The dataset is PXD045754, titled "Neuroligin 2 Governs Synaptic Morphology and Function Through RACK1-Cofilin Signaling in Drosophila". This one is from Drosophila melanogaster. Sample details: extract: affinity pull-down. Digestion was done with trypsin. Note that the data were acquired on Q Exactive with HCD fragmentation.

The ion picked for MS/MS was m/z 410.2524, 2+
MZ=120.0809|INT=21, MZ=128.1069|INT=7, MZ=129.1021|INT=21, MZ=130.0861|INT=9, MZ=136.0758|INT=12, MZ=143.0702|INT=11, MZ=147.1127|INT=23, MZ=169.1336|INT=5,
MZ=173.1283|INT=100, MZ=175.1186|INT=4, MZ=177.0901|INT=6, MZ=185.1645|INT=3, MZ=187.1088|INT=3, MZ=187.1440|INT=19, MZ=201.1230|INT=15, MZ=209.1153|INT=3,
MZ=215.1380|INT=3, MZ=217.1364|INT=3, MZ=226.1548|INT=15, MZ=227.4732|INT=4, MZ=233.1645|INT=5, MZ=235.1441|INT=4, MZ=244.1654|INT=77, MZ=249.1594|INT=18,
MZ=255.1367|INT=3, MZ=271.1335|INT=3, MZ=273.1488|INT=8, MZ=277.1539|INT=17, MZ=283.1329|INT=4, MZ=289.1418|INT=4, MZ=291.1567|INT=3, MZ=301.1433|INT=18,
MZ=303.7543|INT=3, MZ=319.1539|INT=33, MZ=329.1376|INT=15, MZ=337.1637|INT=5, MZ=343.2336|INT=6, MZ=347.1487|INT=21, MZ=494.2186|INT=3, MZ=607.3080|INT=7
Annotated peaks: y1 at 147.1127 | y2 at 244.1654 | y3 at 343.2336 | b2 at 201.1230 | y1-H2O at 129.1021 | y1-NH3 at 130.0861 | y2-H2O at 226.1548 | a2 at 173.1283 | int. LY-CO at 249.1594 | int. LY at 277.1539 | immonium Y at 136.0758
Matches:
1) SLLYVPK - 90%
Modifications: none; Formula: C40H66N8O10; Share of listed intensity explained: 57%; Cleavages seen: 4 of 6; Observed mass: 818.490 Da; Residues whose order the peaks leave open: S1-L2, L3-Y4